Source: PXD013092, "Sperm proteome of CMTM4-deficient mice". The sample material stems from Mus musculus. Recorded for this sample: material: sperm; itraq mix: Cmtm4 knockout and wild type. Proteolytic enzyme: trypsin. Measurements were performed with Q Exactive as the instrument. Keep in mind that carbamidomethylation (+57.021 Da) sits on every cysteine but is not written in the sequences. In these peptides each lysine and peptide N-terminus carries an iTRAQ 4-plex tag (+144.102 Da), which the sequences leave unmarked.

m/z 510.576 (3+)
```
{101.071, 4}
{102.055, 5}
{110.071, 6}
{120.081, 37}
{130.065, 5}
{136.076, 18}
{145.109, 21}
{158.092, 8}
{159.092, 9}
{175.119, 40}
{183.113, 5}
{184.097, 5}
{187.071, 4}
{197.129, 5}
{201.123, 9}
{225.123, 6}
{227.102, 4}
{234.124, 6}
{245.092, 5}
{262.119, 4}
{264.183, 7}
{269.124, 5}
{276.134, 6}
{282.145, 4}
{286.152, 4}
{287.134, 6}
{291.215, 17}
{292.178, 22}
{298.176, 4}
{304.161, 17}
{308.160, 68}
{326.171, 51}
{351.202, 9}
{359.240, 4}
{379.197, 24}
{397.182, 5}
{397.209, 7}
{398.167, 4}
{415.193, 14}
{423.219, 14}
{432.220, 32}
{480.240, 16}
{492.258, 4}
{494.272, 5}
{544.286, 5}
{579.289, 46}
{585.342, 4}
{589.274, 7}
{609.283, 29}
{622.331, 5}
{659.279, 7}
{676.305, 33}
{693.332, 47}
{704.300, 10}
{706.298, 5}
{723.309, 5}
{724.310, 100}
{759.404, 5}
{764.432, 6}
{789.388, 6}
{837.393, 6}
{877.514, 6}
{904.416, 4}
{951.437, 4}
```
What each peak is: 175.119 -> y1, 304.161 -> y2, 432.220 -> y3, 579.289 -> y4, 693.332 -> y5, 292.178 -> b1, 423.219 -> b2, 480.240 -> b3, 609.283 -> b4, 724.310 -> b5, 837.393 -> b6, 951.437 -> b7, 158.092 -> y1-NH3, 286.152 -> y2-H2O, 287.134 -> y2-NH3, 415.193 -> y3-NH3, 676.305 -> y5-NH3, 789.388 -> y6-NH3, 904.416 -> y7-NH3, 706.298 -> b5-H2O, 264.183 -> a1, 187.071 -> int. GE, 234.124 -> int. NF-CO, 262.119 -> int. NF, 276.134 -> int. FQ, 101.071 -> immonium Q, 102.055 -> immonium E, 120.081 -> immonium F, 145.109 -> tag ion
Matches:
#1 FMGEDLNFQER: 99%
Formula: C64[13C]3H100N17[15N]O21S; Theoretical neutral mass: 1528.7102 Da; Intensity explained: 61%; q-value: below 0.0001; Protein match: RIB43A-like with coiled-coils protein 2 (Ribc2, Q9D4Q1); Protein positions: 141-151; Protein's organism: Mus musculus; Observed mass: 1528.706 Da; Stretches of unproven order: none